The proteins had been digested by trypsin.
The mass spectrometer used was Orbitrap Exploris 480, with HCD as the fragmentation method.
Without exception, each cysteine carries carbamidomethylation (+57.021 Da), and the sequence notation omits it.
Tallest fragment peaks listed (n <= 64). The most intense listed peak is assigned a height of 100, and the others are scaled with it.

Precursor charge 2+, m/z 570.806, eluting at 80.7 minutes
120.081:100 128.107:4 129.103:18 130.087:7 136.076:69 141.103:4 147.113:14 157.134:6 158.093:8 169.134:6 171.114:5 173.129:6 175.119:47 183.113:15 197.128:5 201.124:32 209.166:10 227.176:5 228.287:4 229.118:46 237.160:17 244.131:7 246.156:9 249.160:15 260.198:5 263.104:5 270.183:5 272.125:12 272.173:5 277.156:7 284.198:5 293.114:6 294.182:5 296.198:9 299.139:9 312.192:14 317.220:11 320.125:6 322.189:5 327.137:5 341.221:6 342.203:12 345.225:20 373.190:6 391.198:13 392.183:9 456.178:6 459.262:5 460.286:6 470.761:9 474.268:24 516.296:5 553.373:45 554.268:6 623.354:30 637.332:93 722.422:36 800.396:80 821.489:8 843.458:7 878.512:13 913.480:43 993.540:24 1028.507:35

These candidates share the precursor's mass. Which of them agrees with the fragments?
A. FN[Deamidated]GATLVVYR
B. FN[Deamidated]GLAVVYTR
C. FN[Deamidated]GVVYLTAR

C: FN[Deamidated]GVVYLTAR. Matched fragment ions of the b and y series: 6 for A, 6 for B and 10 for C.

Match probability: 0.99
Peak labels: 120.081 imm(F); 136.076 imm(Y); 175.119 y1; 722.422 y6; 623.354 y5; 993.540 y9; 878.512 y8; 272.125 internal N[Deamidated]GV; 246.156 y2; 158.093 y1-NH3; 821.489 y7; 320.125 b3; 460.286 y4; 263.104 b2